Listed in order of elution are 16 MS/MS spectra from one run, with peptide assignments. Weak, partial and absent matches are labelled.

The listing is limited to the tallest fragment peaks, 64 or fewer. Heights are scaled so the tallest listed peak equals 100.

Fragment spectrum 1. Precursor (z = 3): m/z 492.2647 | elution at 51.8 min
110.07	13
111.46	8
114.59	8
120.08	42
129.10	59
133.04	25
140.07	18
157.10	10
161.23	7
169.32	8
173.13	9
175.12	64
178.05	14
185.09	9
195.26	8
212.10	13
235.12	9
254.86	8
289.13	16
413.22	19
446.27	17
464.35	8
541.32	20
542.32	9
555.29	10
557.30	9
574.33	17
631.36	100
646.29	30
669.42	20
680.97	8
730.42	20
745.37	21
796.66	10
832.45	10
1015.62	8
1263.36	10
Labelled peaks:
631.36 → y(7)
175.12 → y(1)
129.10 → int VG-CO
646.29 → b(6)
133.04 → immonium C(cam)
745.37 → b(7)
730.42 → y(8)
574.33 → y(6)
446.27 → y(4)
157.10 → int VG
235.12 → b(5)-NH3^2
557.30 → y(6)-NH3
Assignment: KANATC[Carbamidomethyl]VVGGASAIR
Confidence: 0.90
Mass error: +0.1 ppm; Order not fixed by the main ion series: K1-C6, G10-A11, S12-I14

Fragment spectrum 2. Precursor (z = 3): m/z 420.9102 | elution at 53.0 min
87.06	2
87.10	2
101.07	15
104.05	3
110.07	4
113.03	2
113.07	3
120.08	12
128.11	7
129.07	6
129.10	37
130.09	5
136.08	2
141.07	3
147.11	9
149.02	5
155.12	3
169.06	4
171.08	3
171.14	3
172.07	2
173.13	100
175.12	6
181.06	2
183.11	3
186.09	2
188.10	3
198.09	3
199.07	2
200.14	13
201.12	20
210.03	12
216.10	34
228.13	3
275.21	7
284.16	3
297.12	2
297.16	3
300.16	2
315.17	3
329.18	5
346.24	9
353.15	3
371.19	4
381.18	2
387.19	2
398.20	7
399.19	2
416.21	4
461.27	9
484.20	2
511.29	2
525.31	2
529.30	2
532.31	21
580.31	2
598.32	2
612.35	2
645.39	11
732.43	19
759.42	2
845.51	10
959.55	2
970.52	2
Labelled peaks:
173.13 → a(2)
129.10 → y(1)-H2O
216.10 → int TN
532.31 → y(5)
201.12 → b(2)
732.43 → y(7)
200.14 → int AK
645.39 → y(6)
845.51 → y(8)
346.24 → y(3)
461.27 → y(4)
147.11 → y(1)
398.20 → b(4)-H2O
275.21 → y(2)
329.18 → int TNL
130.09 → y(1)-NH3
416.21 → b(4)
371.19 → int IADA
183.11 → b(2)-H2O
188.10 → int TN-CO
315.17 → int VTN
297.16 → int VTN-H2O
284.16 → b(3)-H2O
228.13 → int NL
198.09 → int TN-H2O
598.32 → b(6)-H2O
529.30 → b(5)
300.16 → int IAD
511.29 → b(5)-H2O
87.06 → immonium N
387.19 → int SIAD
959.55 → y(9)
Assignment: TVTNLSIADAKK
Confidence: 0.99
Mass error: +0.2 ppm; Order not fixed by the main ion series: T1-V2

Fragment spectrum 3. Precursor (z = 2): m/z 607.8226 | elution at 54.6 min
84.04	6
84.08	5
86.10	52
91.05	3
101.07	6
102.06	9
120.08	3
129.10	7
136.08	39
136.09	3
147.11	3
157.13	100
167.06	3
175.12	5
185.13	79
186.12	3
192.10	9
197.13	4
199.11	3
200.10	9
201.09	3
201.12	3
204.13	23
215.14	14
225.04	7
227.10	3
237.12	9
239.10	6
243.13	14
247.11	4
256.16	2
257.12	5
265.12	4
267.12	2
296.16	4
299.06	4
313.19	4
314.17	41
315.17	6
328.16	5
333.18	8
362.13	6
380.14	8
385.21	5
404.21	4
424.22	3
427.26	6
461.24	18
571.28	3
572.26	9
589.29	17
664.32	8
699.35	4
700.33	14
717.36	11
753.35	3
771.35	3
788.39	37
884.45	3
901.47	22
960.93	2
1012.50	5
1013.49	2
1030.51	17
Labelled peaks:
157.13 → a(2)
185.13 → b(2)
86.10 → immonium L/I
314.17 → b(3)
788.39 → y(8)
204.13 → y(2)
901.47 → y(9)
461.24 → y(5)
1030.51 → y(10)
589.29 → y(6)
215.14 → int LE-CO
243.13 → int LE
700.33 → y(7)-NH3
717.36 → y(7)
572.26 → y(6)-NH3
102.06 → immonium E
200.10 → int AQ
333.18 → y(3)
129.10 → y(1)-H2O
315.17 → y(3)-H2O
427.26 → b(4)
84.04 → immonium E-H2O
101.07 → immonium Q
84.08 → immonium K-NH3
328.16 → int AQQ
1012.50 → y(10)-H2O
257.12 → int QQ
296.16 → b(3)-H2O
313.19 → int LAQ
404.21 → y(4)
699.35 → y(7)-H2O
201.09 → int AE
186.12 → y(2)-H2O
147.11 → y(1)
884.45 → y(9)-NH3
571.28 → y(6)-H2O
1013.49 → y(10)-NH3
Assignment: ALELAQQGAEGK
Confidence: 0.99
Mass error: +0.3 ppm; Order not fixed by the main ion series: A1-L2

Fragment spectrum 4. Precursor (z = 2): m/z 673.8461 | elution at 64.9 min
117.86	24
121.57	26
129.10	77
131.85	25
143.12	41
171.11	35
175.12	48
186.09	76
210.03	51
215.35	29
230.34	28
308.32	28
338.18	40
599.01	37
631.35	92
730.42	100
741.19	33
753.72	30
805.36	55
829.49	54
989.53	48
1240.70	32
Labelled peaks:
730.42 → y(8)
631.35 → y(7)
186.09 → b(2)
829.49 → y(9)
175.12 → y(1)
989.53 → y(10)
Assignment: ANATC[Carbamidomethyl]VVGGASAIR
Confidence: 0.90
Mass error: +0.3 ppm; Order not fixed by the main ion series: A1-N2, A3-T4, G8-I13

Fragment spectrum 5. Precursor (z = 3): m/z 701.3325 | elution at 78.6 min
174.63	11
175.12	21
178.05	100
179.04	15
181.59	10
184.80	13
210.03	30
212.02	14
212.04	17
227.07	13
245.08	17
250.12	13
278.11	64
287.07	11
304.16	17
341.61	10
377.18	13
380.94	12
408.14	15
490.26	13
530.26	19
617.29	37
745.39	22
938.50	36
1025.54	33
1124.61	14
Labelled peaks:
617.29 → y(5)
745.39 → y(6)
175.12 → y(1)
530.26 → y(4)
245.08 → b(2)
304.16 → y(2)
408.14 → b(3)
227.07 → b(2)-H2O
Assignment: EDYLNYKNSMVKSPEER
Confidence: 0.90
Mass error: -1.4 ppm; Order not fixed by the main ion series: E1-D2, L4-V11, P14-E15
Probable co-eluting peptide: YNVSPTHLSLRD (2+, m/z 701.36): b(2) 278.11, b(3) 377.18, y(4) 490.26, y(8) 938.50, y(9) 1025.54, y(10) 1124.61

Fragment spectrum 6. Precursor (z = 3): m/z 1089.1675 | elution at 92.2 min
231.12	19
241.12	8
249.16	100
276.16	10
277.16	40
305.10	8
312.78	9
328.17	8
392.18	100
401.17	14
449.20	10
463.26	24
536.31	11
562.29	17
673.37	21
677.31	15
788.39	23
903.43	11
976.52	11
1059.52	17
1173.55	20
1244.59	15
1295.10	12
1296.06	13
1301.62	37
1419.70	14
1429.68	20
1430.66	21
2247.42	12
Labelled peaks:
392.18 → b(3)
249.16 → a(2)
277.16 → b(2)
1301.62 → y(12)
788.39 → y(6)
673.37 → y(5)
1173.55 → y(10)
1429.68 → y(14)
1059.52 → y(9)
562.29 → b(5)
677.31 → b(6)
1244.59 → y(11)
401.17 → int DVAD
1295.10 → y(26)^2
903.43 → y(7)
536.31 → y(4)
276.16 → y(2)
Assignment: YIDVADPNNEKASSSSSAGAGANGVDDHFLEK
Confidence: 0.90
Mass error: -0.0 ppm; Order not fixed by the main ion series: Y1-I2, V4-A5, P7-A18, G19-A20, G24-V25, F29-L30, E31-K32

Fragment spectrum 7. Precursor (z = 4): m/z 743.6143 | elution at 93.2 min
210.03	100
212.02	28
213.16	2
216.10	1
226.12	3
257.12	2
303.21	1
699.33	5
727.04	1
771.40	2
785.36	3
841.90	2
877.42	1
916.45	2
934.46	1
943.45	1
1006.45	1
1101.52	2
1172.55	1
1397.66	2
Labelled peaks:
699.33 → y(13)^2
785.36 → y(15)^2
916.45 → b(9)-H2O
1101.52 → y(10)
213.16 → b(2)
771.40 → y(6)
1397.66 → y(13)
841.90 → y(16)^2
1172.55 → y(11)
877.42 → y(17)^2
943.45 → y(8)
303.21 → y(2)
934.46 → b(9)
Assignment: LVSQYGQASVNAALGDPQASAGDMAHERK
Confidence: 0.90
Mass error: +0.9 ppm; Order not fixed by the main ion series: L1-V2, S3-S9, V10-A12, G15-D16, P17-Q18, S20-A21, G22-D23, M24-E27, R28-K29

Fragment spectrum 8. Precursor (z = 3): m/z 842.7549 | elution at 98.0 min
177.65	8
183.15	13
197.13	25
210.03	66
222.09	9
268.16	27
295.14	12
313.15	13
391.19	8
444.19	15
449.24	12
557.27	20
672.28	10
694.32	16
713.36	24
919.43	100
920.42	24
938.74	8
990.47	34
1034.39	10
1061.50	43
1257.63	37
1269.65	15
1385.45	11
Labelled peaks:
919.43 → y(8)
1061.50 → y(10)
1257.63 → y(12)
990.47 → y(9)
268.16 → int APV
197.13 → int PV
713.36 → y(14)^2
557.27 → b(5)
694.32 → y(6)
444.19 → int PSQM
183.15 → a(2)
313.15 → int PSQ
295.14 → int PSQ-H2O
449.24 → y(4)
Assignment: IPSQMPKFDGPAPVAAPQNMNSTK
Confidence: 0.90
Mass error: +0.9 ppm; Order not fixed by the main ion series: I1-M5, P6-G10, P11-A12, P13-V14, P17-Q18, N19-M20, N21-K24

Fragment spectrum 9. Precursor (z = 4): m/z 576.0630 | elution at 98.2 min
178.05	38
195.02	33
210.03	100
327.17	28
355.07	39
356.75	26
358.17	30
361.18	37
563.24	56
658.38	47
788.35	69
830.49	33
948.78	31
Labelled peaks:
788.35 → y(7)
563.24 → y(5)
361.18 → y(3)
830.49 → b(7)
Assignment: LFRLVNSLTGQKGVPQSDGER
Confidence: 0.60

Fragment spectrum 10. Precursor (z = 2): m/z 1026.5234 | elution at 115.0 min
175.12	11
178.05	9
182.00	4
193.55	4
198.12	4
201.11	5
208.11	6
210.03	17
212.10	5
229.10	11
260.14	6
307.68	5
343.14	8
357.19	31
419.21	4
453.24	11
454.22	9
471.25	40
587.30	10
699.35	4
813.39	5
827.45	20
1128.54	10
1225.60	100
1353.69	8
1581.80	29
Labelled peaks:
1225.60 → y(10)
471.25 → b(4)
357.19 → int PMK
1581.80 → y(13)
827.45 → b(7)
229.10 → int PM
175.12 → y(1)
453.24 → b(4)-H2O
1128.54 → y(9)
587.30 → y(4)
1353.69 → y(11)
343.14 → int NPM
260.14 → int MK
813.39 → y(6)
212.10 → int NP
201.11 → int PM-CO
699.35 → b(6)
Assignment: DLKNPMKPPAFPEPWER
Confidence: 0.90
Mass error: +1.2 ppm; Order not fixed by the main ion series: D1-N4, P5-M6, P9-F11, P12-E13, P14-E16

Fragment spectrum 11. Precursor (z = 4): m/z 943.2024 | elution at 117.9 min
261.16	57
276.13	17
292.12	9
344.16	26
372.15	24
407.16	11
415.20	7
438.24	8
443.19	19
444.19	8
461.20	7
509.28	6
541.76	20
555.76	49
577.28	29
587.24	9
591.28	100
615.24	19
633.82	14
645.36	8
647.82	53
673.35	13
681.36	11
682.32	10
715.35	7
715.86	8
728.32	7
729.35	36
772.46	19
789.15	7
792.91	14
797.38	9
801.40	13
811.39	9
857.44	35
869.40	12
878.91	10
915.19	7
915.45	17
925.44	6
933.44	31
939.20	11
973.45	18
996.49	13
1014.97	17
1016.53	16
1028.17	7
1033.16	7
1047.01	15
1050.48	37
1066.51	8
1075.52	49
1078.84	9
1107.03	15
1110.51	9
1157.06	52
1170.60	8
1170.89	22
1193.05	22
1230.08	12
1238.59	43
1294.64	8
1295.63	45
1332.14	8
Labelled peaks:
591.28 → b(10)^2
261.16 → b(2)
647.82 → b(11)^2
1157.06 → y(19)^2
1075.52 → y(18)^2
555.76 → b(9)^2
1238.59 → y(20)^2
729.35 → b(12)^2
857.44 → y(14)^2
772.46 → y(6)
973.45 → b(8)
276.13 → int FQ
1016.53 → y(8)
1047.01 → y(17)^2
792.91 → y(13)^2
801.40 → b(6)
996.49 → y(16)^2
673.35 → b(5)
1230.08 → y(20)-NH3^2
1078.84 → y(27)^3
1110.51 → b(9)
1294.64 → b(11)
1066.51 → y(18)-H2O^2
1033.16 → y(26)^3
Assignment: LFFQHQGDHALYYGTYDEPSRLDEDRVQLEK
Confidence: 0.99
Mass error: -0.1 ppm; Order not fixed by the main ion series: L1-F2, F3-Q4, G7-D8, Y16-D17, P19-D23, E24-D25, R26-K31

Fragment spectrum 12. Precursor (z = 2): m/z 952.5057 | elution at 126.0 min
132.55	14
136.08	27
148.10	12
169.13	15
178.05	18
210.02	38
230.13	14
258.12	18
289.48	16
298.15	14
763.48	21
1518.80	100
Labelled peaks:
1518.80 → y(12)
136.08 → immonium Y
763.48 → y(6)
258.12 → b(2)
230.13 → a(2)
Assignment: AWKPEEVWDKALLYR
Confidence: 0.60

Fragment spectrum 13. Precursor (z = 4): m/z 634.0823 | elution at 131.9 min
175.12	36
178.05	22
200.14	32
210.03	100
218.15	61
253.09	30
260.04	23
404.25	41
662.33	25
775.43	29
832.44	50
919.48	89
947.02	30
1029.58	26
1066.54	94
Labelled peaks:
1066.54 → y(10)
919.48 → y(9)
218.15 → y(2)
832.44 → y(8)
404.25 → y(4)
200.14 → y(2)-H2O
253.09 → int HD
775.43 → y(7)
662.33 → y(6)
Assignment: RRLYSETPLHDVFSGLEESVAK
Confidence: 0.90
Mass error: +1.1 ppm; Order not fixed by the main ion series: R1-V12, S19-V20, A21-K22

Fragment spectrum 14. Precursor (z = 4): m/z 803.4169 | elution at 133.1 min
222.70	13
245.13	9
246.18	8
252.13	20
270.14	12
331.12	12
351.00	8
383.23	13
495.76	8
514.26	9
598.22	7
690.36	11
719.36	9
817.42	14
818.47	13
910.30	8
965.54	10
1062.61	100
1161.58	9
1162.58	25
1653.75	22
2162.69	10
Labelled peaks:
1062.61 → y(9)
1653.75 → b(18)
252.13 → int PTA-H2O
383.23 → int PTAI
818.47 → y(7)
270.14 → int PTA
965.54 → y(8)
245.13 → int PF
246.18 → y(2)
Assignment: ASSSTTSATHDAHGATAVPTAIIPFSSLWVVK
Confidence: 0.60

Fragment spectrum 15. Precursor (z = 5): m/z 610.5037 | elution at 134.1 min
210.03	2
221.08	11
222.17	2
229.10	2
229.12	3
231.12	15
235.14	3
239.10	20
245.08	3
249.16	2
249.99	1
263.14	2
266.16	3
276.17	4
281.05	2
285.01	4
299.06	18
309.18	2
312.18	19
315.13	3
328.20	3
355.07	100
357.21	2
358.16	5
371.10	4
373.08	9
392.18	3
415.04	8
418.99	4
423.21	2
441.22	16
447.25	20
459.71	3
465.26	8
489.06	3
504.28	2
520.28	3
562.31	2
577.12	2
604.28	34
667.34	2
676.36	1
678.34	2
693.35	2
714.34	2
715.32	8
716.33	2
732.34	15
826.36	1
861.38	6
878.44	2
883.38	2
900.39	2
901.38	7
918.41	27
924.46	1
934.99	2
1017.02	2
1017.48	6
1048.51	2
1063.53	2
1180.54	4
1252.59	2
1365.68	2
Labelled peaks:
604.28 → y(4)
918.41 → y(7)
447.25 → b(4)-H2O
312.18 → y(2)
441.22 → y(3)
732.34 → y(5)
465.26 → b(4)
715.32 → y(5)-NH3
901.38 → y(7)-NH3
861.38 → y(6)
1017.48 → y(8)
358.16 → y(5)-NH3^2
1180.54 → y(9)
276.17 → int FK
520.28 → int KDIY
266.16 → int KH
229.12 → int LD
235.14 → int YV-CO
459.71 → y(7)^2
245.08 → int DE
392.18 → int DIY
315.13 → int GEQ
328.20 → b(3)
714.34 → y(5)-H2O
934.99 → b(16)^2
900.39 → y(7)-H2O
423.21 → y(3)-H2O
229.10 → int PM
1252.59 → b(11)
263.14 → int YV
357.21 → int KDI
1365.68 → b(12)
693.35 → b(6)
878.44 → b(15)^2
562.31 → b(5)
504.28 → int LFKD
Assignment: AQKHPMTTLDELFKDIYVGEQYEHR
Confidence: 0.99
Mass error: +0.3 ppm; Order not fixed by the main ion series: A1-K3, T7-E11, F13-D15, H24-R25

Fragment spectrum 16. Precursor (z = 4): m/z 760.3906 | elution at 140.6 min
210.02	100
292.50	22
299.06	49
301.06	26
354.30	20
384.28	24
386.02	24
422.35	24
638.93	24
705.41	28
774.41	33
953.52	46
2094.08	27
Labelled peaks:
953.52 → y(9)
774.41 → b(8)
705.41 → y(7)
Assignment: RTTTGSVAPTQEVAQQAMEVFTGAAAFLR
Confidence: 0.60

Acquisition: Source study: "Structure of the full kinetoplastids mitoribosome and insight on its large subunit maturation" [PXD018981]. Species in the dataset: Leishmania tarentolae and Trypanosoma cruzi cruzi. Peptides were generated by digestion with trypsin. The peptides were measured on Q Exactive.